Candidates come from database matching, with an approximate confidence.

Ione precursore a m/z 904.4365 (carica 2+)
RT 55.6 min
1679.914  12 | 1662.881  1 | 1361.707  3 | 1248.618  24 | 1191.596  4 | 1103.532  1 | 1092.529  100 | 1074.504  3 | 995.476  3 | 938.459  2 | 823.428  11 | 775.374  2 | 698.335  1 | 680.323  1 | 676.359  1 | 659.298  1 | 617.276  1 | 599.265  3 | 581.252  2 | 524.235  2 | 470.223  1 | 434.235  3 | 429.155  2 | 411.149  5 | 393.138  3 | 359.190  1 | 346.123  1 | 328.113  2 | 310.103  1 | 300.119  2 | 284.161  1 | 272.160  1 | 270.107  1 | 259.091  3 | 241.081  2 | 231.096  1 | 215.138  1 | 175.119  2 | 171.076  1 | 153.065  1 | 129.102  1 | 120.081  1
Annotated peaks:
175.119: y1
434.235: y4
676.359: y6
823.428: y7
938.459: y8
995.476: y9
1092.529: y10
1191.596: y11
1248.618: y12
1361.707: y13
259.091: b2
346.123: b3
617.276: b6
241.081: b2-18
328.113: b3-18
599.265: b6-18
698.335: b7-18
231.096: a2
215.138: TL internal
270.107: PGD internal
272.160: TLG internal
359.190: STLG internal
659.298: PGDFLE internal
120.081: Imm-F
Candidate: EESTLGVPGDFLETSAR (99%)
Modifications: none; Molecular formula: C77H122N20O30; Calculated monoisotopic mass: 1806.8636 Da; Error: -2.8 ppm; Cleavages seen: 12 of 16; Protein: Titin (Ttn, A2ASS6); Protein's organism: Mus musculus

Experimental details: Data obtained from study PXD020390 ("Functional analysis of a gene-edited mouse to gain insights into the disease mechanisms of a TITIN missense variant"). The sample was obtained from Mus musculus. Experimental condition: material: heart. The proteins had been digested by trypsin. These spectra were measured on Q Exactive.